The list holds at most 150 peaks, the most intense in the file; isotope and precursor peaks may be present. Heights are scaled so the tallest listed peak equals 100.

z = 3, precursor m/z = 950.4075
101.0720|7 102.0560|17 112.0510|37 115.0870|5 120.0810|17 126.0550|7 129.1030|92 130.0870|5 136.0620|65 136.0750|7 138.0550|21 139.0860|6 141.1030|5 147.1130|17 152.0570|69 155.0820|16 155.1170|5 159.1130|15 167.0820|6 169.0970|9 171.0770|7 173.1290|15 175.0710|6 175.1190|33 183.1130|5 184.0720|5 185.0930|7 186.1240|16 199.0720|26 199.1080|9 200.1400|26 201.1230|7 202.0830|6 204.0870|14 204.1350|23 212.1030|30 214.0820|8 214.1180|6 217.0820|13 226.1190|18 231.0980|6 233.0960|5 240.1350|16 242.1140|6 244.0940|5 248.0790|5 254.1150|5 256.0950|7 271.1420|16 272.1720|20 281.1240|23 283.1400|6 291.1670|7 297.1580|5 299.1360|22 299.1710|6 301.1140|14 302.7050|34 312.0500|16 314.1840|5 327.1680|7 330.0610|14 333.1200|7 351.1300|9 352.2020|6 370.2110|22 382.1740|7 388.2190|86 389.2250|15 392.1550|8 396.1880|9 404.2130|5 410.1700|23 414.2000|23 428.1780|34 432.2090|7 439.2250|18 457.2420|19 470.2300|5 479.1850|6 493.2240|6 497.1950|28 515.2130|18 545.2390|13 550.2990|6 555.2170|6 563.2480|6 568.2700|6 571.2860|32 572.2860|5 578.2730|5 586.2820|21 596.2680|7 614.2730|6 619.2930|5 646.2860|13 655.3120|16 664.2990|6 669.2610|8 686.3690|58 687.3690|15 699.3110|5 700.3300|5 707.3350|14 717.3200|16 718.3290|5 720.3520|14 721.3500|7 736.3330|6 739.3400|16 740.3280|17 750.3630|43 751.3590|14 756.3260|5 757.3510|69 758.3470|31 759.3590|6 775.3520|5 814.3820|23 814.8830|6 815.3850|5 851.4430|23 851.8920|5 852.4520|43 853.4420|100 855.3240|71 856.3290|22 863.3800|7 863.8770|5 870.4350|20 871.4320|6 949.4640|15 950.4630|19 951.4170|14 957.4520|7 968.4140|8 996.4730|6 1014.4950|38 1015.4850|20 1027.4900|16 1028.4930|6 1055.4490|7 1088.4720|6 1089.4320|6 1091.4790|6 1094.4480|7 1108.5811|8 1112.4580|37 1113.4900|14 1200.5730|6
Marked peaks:
102.0560 → E immonium
129.1030 → y1-H2O+
130.0870 → y1-NH3+
147.1130 → y1+
175.0710 → b2+
184.0720 → internal GGS-H2O
186.1240 → y2-H2O+
202.0830 → internal GGS
204.1350 → y2+
212.1030 → internal PGG
214.0820 → b3-H2O+
242.1140 → internal PSG
291.1670 → y3+
299.1360 → internal PGGS
301.1140 → b4-H2O+
370.2110 → y4-H2O+
388.2190 → y4+
389.2250 → y4+ M+1
404.2130 → a5+
414.2000 → b5-H2O+
428.1780 → internal PGGSE
432.2090 → b5+
457.2420 → y5-H3PO4+
515.2130 → internal PGGSES
545.2390 → b6-H2O+
555.2170 → y5+
563.2480 → b6+
571.2860 → y6-H3PO4+
572.2860 → y6-H3PO4+ M+1
646.2860 → b7-H2O+
664.2990 → b7+
669.2610 → y6+
700.3300 → y7-H3PO4+
717.3200 → b8-H2O+
718.3290 → b8-H2O+ M+1
757.3510 → y8-H3PO4+
814.3820 → y18-H3PO4++
814.8830 → y18-H3PO4++ M+1
815.3850 → y18-H3PO4++ M+2
855.3240 → y8+
856.3290 → y8+ M+1
863.3800 → y18++
863.8770 → y18++ M+1
870.4350 → y9-H3PO4+
871.4320 → y9-H3PO4+ M+1
968.4140 → y9+
1014.4950 → y11-H3PO4+
1055.4490 → y10+
1094.4480 → y11-H2O+
1112.4580 → y11+
1200.5730 → y13-H3PO4+
Possible peptides:
* SSGSLMTASNSTPGGSESVGSIGENS(ph)PSGK - 0.90
Modifications: phosphorylation on S26
Molecular formula: C109H182N33O52PS
Bond coverage: 15 of 29
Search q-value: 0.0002
Protein match: MRC1 (mrc1, Q1K719)
Protein positions: 936-965
Species: Neurospora crassa
Order not fixed by the main ion series: G3-L5, A8-T12, P13-V19, G23-E24

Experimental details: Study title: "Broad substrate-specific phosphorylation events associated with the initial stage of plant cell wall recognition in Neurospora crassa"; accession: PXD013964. This one is from Neurospora crassa. Conditions of this sample: strain: FGSC 2489; genotype: wild type; medium: Vogel's salts, pre-grown on 2% sucrose; treatment: D-galacturonic acid + L-rhamnose; dose: 1 mM each; time: 2 minute; extract: IMAC phosphopeptide enrichment. Protease used: trypsin. Measurements were performed with Q Exactive as the instrument.